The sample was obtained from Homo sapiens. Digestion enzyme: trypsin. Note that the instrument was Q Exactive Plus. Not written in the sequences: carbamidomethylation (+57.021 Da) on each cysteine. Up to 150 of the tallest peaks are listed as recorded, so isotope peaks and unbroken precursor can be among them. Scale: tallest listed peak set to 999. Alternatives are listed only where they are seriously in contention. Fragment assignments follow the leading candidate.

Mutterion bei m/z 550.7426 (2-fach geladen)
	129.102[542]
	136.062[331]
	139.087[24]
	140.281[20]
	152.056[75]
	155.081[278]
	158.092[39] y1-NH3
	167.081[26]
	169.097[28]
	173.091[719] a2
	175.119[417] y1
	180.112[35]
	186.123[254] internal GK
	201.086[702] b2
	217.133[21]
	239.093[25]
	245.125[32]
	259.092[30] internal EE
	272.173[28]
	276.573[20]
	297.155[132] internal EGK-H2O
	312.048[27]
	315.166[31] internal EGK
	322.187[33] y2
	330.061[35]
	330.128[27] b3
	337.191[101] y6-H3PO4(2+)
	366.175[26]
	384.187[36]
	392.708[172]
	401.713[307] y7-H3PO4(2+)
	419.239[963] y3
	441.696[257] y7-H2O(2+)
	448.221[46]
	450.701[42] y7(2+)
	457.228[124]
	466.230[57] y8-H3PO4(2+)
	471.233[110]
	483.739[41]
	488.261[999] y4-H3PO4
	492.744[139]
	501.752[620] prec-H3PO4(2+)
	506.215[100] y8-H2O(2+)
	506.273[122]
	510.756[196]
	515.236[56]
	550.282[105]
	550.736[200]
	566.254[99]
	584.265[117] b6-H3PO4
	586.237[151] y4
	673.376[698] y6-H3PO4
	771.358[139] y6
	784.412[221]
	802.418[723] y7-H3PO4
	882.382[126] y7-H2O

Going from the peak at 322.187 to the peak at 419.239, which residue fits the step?
Between the peaks lies a gap of 97.052, matching proline (P), for which the residue mass is 97.053.

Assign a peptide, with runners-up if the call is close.
AEEGKS[+79.9663]PFR
Confidence: 0.99
Alternatives: none found

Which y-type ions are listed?
y1, y2, y3, y4, y6 and y7.

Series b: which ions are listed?
b2 and b3.

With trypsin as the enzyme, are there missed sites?
1, after K5.

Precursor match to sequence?
Error +0.6 ppm vs. calculated m/z 550.7422.